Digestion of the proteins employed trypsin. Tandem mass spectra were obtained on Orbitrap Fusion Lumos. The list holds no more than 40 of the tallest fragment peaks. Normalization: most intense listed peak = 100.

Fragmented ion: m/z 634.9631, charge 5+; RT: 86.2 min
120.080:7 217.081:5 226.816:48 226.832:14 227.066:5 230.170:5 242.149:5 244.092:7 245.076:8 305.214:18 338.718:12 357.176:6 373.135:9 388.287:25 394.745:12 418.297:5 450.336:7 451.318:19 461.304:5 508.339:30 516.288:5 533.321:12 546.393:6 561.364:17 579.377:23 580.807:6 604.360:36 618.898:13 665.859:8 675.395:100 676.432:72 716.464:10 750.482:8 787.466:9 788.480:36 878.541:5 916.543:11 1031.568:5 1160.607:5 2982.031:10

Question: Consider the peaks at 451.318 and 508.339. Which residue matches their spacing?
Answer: The two peaks differ by 57.021; this matches glycine (G), residue mass 57.021.

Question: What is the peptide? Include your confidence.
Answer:
1. [TMTpro]-LDAALQDEVAASEGFLK[TMTpro]QPAGK[TMTpro]	confident, 99%

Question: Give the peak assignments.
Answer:
b_4: 675.395
y_4: 676.432
b_5: 788.480
b_3: 604.360
y_2: 508.339
y_3: 579.377
y_1: 451.318
whole tag: 305.214
y_3-H2O: 561.364
y_6^2+: 618.898
y_4^2+: 338.718
b_2: 533.321
b_6: 916.543
internal QDE: 373.135
y_5-NH3: 787.466
internal DE: 245.076
internal GFLK[TMTpro]: 750.482
immonium F: 120.080
internal QD: 244.092
internal LK[TMTpro]: 546.393
internal LQD: 357.176
internal SE: 217.081
internal LQ: 242.149
b_7: 1031.568
b_8: 1160.607
internal DE-H2O: 227.066
b_1: 418.297

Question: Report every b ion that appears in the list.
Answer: b1, b2, b3, b4, b5, b6, b7 and b8.